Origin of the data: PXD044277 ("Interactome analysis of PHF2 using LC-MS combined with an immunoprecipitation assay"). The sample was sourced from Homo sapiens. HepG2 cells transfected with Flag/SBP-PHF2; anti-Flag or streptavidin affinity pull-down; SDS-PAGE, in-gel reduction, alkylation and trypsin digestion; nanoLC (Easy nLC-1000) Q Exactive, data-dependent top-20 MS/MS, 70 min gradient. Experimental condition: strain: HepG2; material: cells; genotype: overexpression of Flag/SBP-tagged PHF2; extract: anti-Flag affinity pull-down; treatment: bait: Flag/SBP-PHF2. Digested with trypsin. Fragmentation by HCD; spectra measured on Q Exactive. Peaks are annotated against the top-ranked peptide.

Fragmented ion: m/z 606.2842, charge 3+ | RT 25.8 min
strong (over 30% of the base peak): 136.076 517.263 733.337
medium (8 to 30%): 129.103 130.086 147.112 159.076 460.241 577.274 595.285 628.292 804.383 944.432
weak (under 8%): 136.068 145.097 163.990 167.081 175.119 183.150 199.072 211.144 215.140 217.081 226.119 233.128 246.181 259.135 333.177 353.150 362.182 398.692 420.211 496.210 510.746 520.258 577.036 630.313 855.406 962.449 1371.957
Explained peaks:
- 147.112: y1+ +K
- 333.177: y2+ +E(cam)
- 420.211: y3+ +S
- 517.263: y4+ +P
- 259.135: y4++
- 733.337: y6+ +SE
- 804.383: y7+ +A
- 962.449: y9+ +GT
- 595.285: b5+
- 855.406: b7+ +PY
- 129.103: y1-H2O+
- 130.086: y1-NH3+
- 628.292: y5-H2O+
- 944.432: y9-H2O+
- 362.182: b3-H2O+
- 577.274: b5-H2O+
- 215.140: a2+
- 159.076: int(GT)
- 199.072: int(SE-H2O)
- 217.081: int(SE)
- 136.076: Imm-Y
Top hit: ELHNTPYGTASEPSE(cam)K 90%
Modified residues: carbamidomethylation on E15
Theoretical neutral mass: 1815.8275 Da
Error: +1.8 ppm
Bonds covered: 8 of 15
Protein's organism: Homo sapiens
Measured neutral mass: 1815.831 Da
Residues whose order the peaks leave open: E1-T5, P6-Y7, G8-T9, S11-E12